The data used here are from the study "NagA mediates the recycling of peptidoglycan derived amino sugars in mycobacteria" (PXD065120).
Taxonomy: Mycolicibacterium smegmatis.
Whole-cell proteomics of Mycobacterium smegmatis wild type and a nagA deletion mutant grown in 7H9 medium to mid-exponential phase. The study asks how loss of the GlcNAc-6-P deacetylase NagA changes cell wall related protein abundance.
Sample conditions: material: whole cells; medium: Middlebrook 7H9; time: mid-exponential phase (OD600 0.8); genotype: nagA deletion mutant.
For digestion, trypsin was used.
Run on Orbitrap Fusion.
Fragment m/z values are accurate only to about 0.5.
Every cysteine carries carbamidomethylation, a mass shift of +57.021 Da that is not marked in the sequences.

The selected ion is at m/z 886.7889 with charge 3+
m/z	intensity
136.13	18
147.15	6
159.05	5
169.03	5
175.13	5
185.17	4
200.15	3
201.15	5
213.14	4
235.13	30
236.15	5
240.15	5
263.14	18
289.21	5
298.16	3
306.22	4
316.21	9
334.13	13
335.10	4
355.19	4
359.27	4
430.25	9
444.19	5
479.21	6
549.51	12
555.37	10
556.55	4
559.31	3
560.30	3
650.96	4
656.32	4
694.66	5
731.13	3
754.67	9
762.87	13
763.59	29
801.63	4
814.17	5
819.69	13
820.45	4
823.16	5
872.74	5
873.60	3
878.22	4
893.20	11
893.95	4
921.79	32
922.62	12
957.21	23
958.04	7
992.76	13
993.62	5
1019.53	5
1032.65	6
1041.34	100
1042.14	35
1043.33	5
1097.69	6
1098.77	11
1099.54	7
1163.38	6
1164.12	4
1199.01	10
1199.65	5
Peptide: VYAEDPAAGFLPTGGDVLGLREPTGR
P(correct): 0.99
Also possible: n/a
PTMs: none
Chemical formula: C118H184N32O38
Backbone bonds with an ion: 14 of 25
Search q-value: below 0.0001
Matched peaks: 136.13 -> Imm-Y | 175.13 -> y1 | 235.13 -> a2 | 263.14 -> b2 | 306.22 -> a3 | 316.21 -> b3-18 or y3-17 | 334.13 -> b3 | 430.25 -> y4 | 549.51 -> y10^2+ | 559.31 -> y5 | 560.30 -> b5-18 | 762.87 -> y15^2+ | 819.69 -> y16^2+ | 893.20 -> y17^2+ | 921.79 -> y18^2+ | 957.21 -> y19^2+ | 992.76 -> y20^2+ | 1041.34 -> y21^2+ | 1097.69 -> y10 | 1098.77 -> y22^2+ | 1199.01 -> y24^2+